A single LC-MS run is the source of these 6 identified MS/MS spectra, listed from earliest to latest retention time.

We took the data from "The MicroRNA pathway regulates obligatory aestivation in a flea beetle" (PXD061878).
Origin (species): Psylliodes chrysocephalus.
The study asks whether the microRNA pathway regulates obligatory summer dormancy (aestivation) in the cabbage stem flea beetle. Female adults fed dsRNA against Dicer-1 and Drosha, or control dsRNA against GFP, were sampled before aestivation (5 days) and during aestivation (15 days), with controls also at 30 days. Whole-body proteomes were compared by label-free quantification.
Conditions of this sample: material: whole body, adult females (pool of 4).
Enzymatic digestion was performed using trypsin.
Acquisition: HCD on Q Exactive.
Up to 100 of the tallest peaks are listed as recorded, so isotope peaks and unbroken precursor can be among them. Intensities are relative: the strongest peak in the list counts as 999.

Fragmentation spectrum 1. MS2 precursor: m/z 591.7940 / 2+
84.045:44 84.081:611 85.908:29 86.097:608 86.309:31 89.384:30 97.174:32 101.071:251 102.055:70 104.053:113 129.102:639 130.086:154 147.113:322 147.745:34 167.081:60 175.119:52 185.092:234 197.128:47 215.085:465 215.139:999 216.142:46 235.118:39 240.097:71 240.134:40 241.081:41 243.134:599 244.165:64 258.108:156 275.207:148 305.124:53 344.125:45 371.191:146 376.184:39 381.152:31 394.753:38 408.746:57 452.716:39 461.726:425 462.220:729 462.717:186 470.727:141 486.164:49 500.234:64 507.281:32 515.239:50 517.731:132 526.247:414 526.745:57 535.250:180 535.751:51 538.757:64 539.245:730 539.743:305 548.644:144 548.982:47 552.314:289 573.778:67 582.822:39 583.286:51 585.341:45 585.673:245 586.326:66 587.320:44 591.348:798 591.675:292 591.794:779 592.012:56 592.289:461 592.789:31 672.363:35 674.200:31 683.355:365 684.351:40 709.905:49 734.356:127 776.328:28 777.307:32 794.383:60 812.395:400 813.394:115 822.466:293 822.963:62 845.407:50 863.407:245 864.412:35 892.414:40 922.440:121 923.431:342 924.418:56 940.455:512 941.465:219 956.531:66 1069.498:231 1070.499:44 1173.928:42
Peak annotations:
| m/z | ion |
|---|---|
| 84.045 | immonium E-H2O |
| 84.081 | immonium K-NH3 |
| 86.097 | immonium L/I |
| 101.071 | immonium Q |
| 102.055 | immonium E |
| 104.053 | immonium M |
| 129.102 | y1-H2O+ |
| 130.086 | y1-NH3+ |
| 147.113 | y1+ |
| 215.139 | a2+ |
| 216.142 | a2+ iso1 |
| 240.097 | int EQ-H2O |
| 243.134 | b2+ |
| 258.108 | int EQ |
| 275.207 | y2+ |
| 371.191 | b3+ |
| 461.726 | y8-H2O++ |
| 462.220 | y8-NH3++ |
| 462.717 | y8-NH3++ iso1 |
| 470.727 | y8++ |
| 500.234 | b4+ |
| 526.247 | y9-H2O++ |
| 526.745 | y9-H2O++ iso1 |
| 535.250 | y9++ |
| 535.751 | y9++ iso1 |
| 552.314 | y5+ |
| 583.286 | prec-NH3++ |
| 591.794 | prec++ |
| 683.355 | y6+ |
| 794.383 | y7-H2O+ |
| 812.395 | y7+ |
| 813.394 | y7+ iso1 |
| 922.440 | y8-H2O+ |
| 923.431 | y8-NH3+ |
| 940.455 | y8+ |
| 941.465 | y8+ iso1 |
| 1069.498 | y9+ |
| 1070.499 | y9+ iso1 |
Proposed peptide: LEQEMGGYKK 99%
Mods: none | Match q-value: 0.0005 | Protein's organism: Psylliodes chrysocephalus | Order not fixed by the main ion series: G6-Y8

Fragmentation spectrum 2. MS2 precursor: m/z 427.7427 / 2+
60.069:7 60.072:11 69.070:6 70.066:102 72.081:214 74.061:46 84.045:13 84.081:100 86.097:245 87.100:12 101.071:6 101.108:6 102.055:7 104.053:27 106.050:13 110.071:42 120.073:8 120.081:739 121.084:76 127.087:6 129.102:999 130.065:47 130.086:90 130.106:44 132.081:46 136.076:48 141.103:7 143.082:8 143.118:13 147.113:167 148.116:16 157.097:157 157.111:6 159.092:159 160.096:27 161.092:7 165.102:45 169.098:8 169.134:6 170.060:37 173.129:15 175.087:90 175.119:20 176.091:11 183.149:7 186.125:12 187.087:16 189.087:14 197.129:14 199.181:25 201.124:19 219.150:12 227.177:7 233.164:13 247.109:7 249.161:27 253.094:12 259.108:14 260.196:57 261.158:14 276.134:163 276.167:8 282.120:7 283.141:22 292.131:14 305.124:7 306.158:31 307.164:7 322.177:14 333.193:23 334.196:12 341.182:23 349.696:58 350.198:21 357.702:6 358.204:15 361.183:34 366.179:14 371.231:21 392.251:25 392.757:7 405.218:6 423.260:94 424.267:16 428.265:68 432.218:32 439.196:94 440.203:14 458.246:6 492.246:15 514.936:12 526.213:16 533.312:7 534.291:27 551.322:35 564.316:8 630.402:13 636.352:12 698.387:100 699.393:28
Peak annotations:
| m/z | ion |
|---|---|
| 72.081 | immonium V |
| 84.045 | immonium Q-NH3 |
| 84.081 | immonium K-NH3 |
| 86.097 | immonium L/I |
| 87.100 | immonium L/I iso1 |
| 101.071 | immonium Q |
| 101.108 | immonium K |
| 120.081 | immonium F |
| 121.084 | immonium F iso1 |
| 129.102 | a2+ |
| 130.086 | y1-NH3+ |
| 130.106 | a2+ iso1 |
| 136.076 | immonium Y |
| 147.113 | y1+ |
| 148.116 | y1+ iso1 |
| 157.097 | b2+ |
| 260.196 | y2+ |
| 276.134 | int FQ |
| 292.131 | int QY |
| 341.182 | y5-NH3++ |
| 349.696 | y5++ |
| 350.198 | y5++ iso1 |
| 423.260 | y3+ |
| 424.267 | y3+ iso1 |
| 432.218 | b4+ |
| 439.196 | int FQY |
| 440.203 | int FQY iso1 |
| 533.312 | y4-H2O+ |
| 534.291 | y4-NH3+ |
| 551.322 | y4+ |
| 698.387 | y5+ |
| 699.393 | y5+ iso1 |
Proposed peptide: GVFQYIK 98%
Mods: none | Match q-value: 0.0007 | Protein's organism: Psylliodes chrysocephalus | Order not fixed by the main ion series: G1-V2

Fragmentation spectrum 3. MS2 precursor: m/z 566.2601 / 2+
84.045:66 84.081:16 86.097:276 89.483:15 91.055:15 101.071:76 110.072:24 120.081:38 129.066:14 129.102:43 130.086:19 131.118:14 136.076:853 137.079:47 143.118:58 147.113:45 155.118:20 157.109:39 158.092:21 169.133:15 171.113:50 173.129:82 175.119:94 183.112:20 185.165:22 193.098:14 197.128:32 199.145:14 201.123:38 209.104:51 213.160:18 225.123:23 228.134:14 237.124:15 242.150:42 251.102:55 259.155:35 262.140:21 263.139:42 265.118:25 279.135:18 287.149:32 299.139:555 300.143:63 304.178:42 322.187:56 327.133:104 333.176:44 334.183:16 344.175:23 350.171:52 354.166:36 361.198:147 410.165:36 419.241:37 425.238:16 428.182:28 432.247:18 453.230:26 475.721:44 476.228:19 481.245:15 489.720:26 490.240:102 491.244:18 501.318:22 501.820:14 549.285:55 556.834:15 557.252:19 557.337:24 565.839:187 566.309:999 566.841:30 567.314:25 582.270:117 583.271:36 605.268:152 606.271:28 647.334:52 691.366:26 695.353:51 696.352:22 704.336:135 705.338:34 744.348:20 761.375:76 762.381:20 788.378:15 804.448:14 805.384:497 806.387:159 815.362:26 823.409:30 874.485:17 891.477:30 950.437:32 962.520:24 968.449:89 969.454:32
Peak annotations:
| m/z | ion |
|---|---|
| 84.045 | immonium E-H2O |
| 136.076 | immonium Y |
| 137.079 | immonium Y iso1 |
| 157.109 | y1-H2O+ |
| 158.092 | y1-NH3+ |
| 173.129 | int TV-CO |
| 175.119 | y1+ |
| 183.112 | int TV-H2O |
| 201.123 | int TV |
| 237.124 | int YT-CO |
| 265.118 | int YT |
| 299.139 | a2+ |
| 300.143 | a2+ iso1 |
| 327.133 | b2+ |
| 344.175 | y2-NH3+ |
| 361.198 | y2+ |
| 428.182 | b3+ |
| 475.721 | y7-H2O++ |
| 476.228 | y7-H2O++ iso1 |
| 490.240 | y3+ |
| 491.244 | y3+ iso1 |
| 557.252 | prec-H2O++ |
| 605.268 | y4+ |
| 606.271 | y4+ iso1 |
| 704.336 | y5+ |
| 705.338 | y5+ iso1 |
| 805.384 | y6+ |
| 806.387 | y6+ iso1 |
| 950.437 | y7-H2O+ |
| 968.449 | y7+ |
| 969.454 | y7+ iso1 |
Proposed peptide: YYTVDEWR 99%
Mods: none | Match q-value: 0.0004 | Protein's organism: Psylliodes chrysocephalus | Order not fixed by the main ion series: none

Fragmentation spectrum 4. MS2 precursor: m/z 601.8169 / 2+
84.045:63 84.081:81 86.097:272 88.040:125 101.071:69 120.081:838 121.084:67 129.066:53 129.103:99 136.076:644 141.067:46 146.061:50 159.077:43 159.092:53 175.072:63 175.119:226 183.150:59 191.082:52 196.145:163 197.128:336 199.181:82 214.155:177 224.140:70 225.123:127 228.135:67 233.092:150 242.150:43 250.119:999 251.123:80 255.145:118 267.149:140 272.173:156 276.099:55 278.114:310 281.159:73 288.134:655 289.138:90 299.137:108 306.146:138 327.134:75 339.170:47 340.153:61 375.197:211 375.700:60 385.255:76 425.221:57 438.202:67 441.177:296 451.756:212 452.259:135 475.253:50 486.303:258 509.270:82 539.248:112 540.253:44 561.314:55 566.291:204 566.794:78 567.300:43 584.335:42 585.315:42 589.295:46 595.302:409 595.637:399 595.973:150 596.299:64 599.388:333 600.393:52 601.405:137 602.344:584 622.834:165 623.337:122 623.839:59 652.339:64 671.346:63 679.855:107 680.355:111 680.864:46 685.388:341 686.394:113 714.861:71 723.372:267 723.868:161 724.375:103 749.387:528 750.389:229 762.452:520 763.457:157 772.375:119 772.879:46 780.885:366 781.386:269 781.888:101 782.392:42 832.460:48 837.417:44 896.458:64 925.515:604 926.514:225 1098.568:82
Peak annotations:
| m/z | ion |
|---|---|
| 86.097 | immonium L/I |
| 136.076 | immonium Y |
| 175.119 | y1+ |
| 250.119 | a2+ |
| 251.123 | a2+ iso1 |
| 255.145 | y2-NH3+ |
| 272.173 | y2+ |
| 278.114 | b2+ |
| 385.255 | y3+ |
| 441.177 | b3+ |
| 486.303 | y4+ |
| 599.388 | y5+ |
| 600.393 | y5+ iso1 |
| 762.452 | y6+ |
| 763.457 | y6+ iso1 |
| 925.515 | y7+ |
| 926.514 | y7+ iso1 |
Proposed peptide: NYYYLTLPR 99%
Mods: none | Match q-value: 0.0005 | Protein's organism: Psylliodes chrysocephalus | Order not fixed by the main ion series: N1-Y2

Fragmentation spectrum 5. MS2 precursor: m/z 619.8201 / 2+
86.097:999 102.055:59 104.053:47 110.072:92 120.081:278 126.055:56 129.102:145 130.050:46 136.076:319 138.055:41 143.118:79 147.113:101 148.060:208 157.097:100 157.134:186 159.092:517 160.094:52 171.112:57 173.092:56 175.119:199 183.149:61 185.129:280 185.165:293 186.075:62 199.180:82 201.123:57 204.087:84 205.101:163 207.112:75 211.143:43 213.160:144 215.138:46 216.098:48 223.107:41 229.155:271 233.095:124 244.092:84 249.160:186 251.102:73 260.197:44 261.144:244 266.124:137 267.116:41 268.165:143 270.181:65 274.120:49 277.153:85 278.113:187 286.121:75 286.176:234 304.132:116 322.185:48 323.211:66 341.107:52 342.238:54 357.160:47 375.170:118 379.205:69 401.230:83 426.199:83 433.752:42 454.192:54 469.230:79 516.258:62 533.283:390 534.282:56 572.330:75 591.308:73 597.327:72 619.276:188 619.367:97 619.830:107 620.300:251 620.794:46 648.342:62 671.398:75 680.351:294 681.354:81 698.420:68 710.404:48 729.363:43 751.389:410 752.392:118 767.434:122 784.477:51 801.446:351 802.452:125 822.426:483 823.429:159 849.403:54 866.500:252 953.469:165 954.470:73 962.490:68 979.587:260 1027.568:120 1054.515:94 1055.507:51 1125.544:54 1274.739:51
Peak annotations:
| m/z | ion |
|---|---|
| 86.097 | immonium L/I |
| 104.053 | immonium M |
| 120.081 | immonium F |
| 157.134 | a2+ |
| 175.119 | y1+ |
| 185.129 | b2+ |
| 268.165 | b3-H2O+ |
| 274.120 | int MAA |
| 286.121 | int ATM-H2O |
| 286.176 | b3+ |
| 304.132 | int ATM |
| 322.185 | y2+ |
| 375.170 | int ATMA |
| 516.258 | y4-NH3+ |
| 533.283 | y4+ |
| 534.282 | y4+ iso1 |
| 680.351 | y5+ |
| 681.354 | y5+ iso1 |
| 751.389 | y6+ |
| 752.392 | y6+ iso1 |
| 822.426 | y7+ |
| 823.429 | y7+ iso1 |
| 953.469 | y8+ |
| 954.470 | y8+ iso1 |
| 1054.515 | y9+ |
| 1125.544 | y10+ |
Proposed peptide: LATMAAFPNFR 99%
Mods: none | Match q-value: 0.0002 | Protein's organism: Psylliodes chrysocephalus | Order not fixed by the main ion series: P8-N9
Probably co-isolated: IVGLKPEEILE [z=2] - y1+ 148.060, b2+ 213.160, y2+ 261.144, b3+ 270.181, y6+ 729.363, b8+ 866.500, b9+ 979.587, y9+ 1027.568

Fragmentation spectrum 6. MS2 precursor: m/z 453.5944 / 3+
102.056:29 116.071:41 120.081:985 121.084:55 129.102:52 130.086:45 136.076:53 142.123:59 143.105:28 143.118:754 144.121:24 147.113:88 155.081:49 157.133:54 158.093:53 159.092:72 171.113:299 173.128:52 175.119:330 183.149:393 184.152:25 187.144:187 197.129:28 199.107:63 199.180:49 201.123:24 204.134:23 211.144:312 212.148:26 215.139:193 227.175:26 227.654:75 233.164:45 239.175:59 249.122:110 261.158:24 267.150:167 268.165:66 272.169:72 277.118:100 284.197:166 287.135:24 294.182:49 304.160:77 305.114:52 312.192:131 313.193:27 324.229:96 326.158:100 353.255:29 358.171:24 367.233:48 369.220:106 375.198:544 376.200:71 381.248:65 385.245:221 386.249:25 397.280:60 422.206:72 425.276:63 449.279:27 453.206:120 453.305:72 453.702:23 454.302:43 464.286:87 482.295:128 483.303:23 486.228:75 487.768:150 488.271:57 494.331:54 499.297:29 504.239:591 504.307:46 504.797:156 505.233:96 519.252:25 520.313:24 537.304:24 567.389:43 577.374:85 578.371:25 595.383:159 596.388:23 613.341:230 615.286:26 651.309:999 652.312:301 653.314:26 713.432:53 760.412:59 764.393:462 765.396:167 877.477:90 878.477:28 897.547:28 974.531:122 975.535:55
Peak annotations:
| m/z | ion |
|---|---|
| 102.056 | immonium E |
| 120.081 | immonium F |
| 121.084 | immonium F iso1 |
| 143.118 | a2+ |
| 144.121 | a2+ iso1 |
| 158.093 | y1-NH3+ |
| 171.113 | b2+ |
| 175.119 | y1+ |
| 183.149 | int PI-CO |
| 184.152 | int PI-CO iso1 |
| 187.144 | int IT-CO |
| 197.129 | int IT-H2O |
| 199.107 | int TP |
| 199.180 | int LI-CO |
| 211.144 | int PI |
| 212.148 | int PI iso1 |
| 215.139 | int IT |
| 227.175 | int LI |
| 233.164 | int IF-CO |
| 249.122 | int FE-CO |
| 261.158 | int IF |
| 277.118 | int FE |
| 284.197 | b3+ |
| 287.135 | y2-NH3+ |
| 294.182 | int ITP-H2O |
| 304.160 | y2+ |
| 312.192 | int ITP |
| 313.193 | int ITP iso1 |
| 324.229 | int PII |
| 326.158 | y5++ |
| 358.171 | y3-NH3+ |
| 367.233 | b4-H2O+ |
| 375.198 | y3+ |
| 376.200 | y3+ iso1 |
| 385.245 | b4+ |
| 386.249 | b4+ iso1 |
| 425.276 | int LITP |
| 454.302 | a5+ |
| 464.286 | b5-H2O+ |
| 482.295 | b5+ |
| 483.303 | b5+ iso1 |
| 486.228 | y4-H2O+ |
| 487.768 | y8++ |
| 488.271 | y8++ iso1 |
| 504.239 | y4+ |
| 567.389 | a6+ |
| 577.374 | b6-H2O+ |
| 578.371 | b6-H2O+ iso1 |
| 595.383 | b6+ |
| 596.388 | b6+ iso1 |
| 651.309 | y5+ |
| 652.312 | y5+ iso1 |
| 653.314 | y5+ iso2 |
| 764.393 | y6+ |
| 765.396 | y6+ iso1 |
| 877.477 | y7+ |
| 878.477 | y7+ iso1 |
| 974.531 | y8+ |
| 975.535 | y8+ iso1 |
Proposed peptide: GLITPIIFEAER 99%
Mods: none | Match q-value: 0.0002 | Protein's organism: Psylliodes chrysocephalus | Order not fixed by the main ion series: G1-L2